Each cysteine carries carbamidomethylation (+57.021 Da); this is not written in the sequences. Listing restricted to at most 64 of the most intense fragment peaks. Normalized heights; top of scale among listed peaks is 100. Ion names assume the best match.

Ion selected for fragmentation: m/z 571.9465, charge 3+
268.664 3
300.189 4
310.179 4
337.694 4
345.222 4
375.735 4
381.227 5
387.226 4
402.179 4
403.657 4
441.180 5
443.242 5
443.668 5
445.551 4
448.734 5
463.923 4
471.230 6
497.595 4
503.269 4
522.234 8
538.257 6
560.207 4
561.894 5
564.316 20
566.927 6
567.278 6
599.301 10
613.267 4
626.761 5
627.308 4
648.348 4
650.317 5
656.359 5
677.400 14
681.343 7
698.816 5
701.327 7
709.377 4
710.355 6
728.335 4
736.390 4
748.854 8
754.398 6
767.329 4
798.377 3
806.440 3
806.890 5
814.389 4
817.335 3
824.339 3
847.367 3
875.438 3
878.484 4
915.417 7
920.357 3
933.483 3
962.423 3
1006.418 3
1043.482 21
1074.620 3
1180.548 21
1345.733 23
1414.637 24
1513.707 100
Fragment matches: 300.189 (b(3)), 387.226 (b(4)), 522.234 (y(8)++), 538.257 (y(4)), 698.816 (y(11)-H2O++), 701.327 (y(5)), 748.854 (y(12)-NH3++), 798.377 (y(13)-NH3++), 806.890 (y(13)++), 915.417 (y(7)), 1043.482 (y(8)), 1180.548 (y(9)), 1414.637 (y(11)), 1513.707 (y(12))
Rank 1: TVVSFHQVDYTFDR
How sure: 99%
Modifications: none | Precursor mass error: +1.1 ppm | Share of listed intensity explained: 46% | Bond coverage: 9 of 13 | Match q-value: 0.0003 | Source protein: Tumor necrosis factor alpha-induced protein 8 (TNFAIP8, O95379) | Protein positions: 112-125 | Organism: Homo sapiens | Observed mass: 1712.818 Da | Specificity: one end was not made by the enzyme

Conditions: Sample from Homo sapiens. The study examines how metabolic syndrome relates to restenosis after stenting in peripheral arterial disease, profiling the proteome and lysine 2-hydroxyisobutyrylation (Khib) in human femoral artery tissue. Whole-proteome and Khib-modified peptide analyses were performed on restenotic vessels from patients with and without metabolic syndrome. Peptides were produced with trypsin as the protease. MS used: timsTOF Pro. These are deconvoluted peaks, so an ion of higher charge, the precursor included, can appear at its 1+ m/z.